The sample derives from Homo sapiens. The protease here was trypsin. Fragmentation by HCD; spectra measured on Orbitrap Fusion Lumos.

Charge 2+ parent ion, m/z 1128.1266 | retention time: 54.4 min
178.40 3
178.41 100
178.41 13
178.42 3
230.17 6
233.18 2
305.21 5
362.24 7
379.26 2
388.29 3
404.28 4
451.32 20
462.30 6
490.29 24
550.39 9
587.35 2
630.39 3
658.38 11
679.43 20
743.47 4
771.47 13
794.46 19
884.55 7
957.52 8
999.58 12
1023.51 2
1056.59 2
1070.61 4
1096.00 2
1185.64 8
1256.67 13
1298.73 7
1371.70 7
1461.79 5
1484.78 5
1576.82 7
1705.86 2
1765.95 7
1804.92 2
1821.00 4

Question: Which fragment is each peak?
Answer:
intact tag 305.21
b1 362.24
y1 451.32
a2 462.30
b2 490.29
y2 550.39
b3 587.35
a4 630.39
b4 658.38
y3 679.43
a5 743.47
b5 771.47
y4 794.46
b6 884.55
y5 957.52
b7 999.58
b8 1056.59
y6 1070.61
b9 1185.64
y8 1256.67
b10 1298.73
y9 1371.70
b11 1461.79
y10 1484.78
b12 1576.82
b13 1705.86
y13 1765.95
b14 1804.92

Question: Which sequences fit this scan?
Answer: [TMTpro]-GQPAIIDGELYN[Deamidated]EVK[TMTpro] - 99%

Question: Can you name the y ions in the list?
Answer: y1, y2, y3, y4, y5, y6, y8, y9, y10 and y13.

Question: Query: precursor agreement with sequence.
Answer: The theoretical value, m/z 1128.1244, yields a relative error of +2.0 ppm.

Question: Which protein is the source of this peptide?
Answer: Nuclear migration protein nudC (NUDC, Q9Y266), residues 213 to 227.